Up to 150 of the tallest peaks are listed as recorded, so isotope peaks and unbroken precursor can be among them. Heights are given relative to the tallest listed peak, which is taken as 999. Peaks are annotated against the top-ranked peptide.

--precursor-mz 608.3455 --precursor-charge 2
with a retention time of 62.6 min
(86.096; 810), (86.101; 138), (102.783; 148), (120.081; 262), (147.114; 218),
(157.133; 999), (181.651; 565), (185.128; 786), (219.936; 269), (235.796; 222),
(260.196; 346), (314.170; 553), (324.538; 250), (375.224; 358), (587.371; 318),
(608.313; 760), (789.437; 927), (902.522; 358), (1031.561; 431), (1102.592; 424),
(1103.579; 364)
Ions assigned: 86.096 [immonium L/I] | 147.114 [y1] | 157.133 [a2] | 185.128 [b2] | 260.196 [y2] | 314.170 [b3] | 375.224 [y3] | 587.371 [y5] | 789.437 [y7] | 902.522 [y8] | 1031.561 [y9] | 1102.592 [y10]
Peptide: LAEISDLVDLK (confident)
PTMs: none
Elemental formula: C54H94N12O19
Calculated mass: 1214.6758 Da
Cleavages seen: 8 of 10
Order not shown by the fragments: S5-D6, L7-V8

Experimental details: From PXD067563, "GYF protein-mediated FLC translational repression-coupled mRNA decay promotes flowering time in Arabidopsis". The sample derives from Arabidopsis thaliana. Conditions of this sample: material: seedlings; time: 1 week old; genotype: wild type; treatment: GFP-Trap pull-down; extract: GFP-Trap immunoprecipitate, on-bead digest. Protease: trypsin. The peptide ions were fragmented by HCD; the mass spectrometer was Orbitrap Eclipse.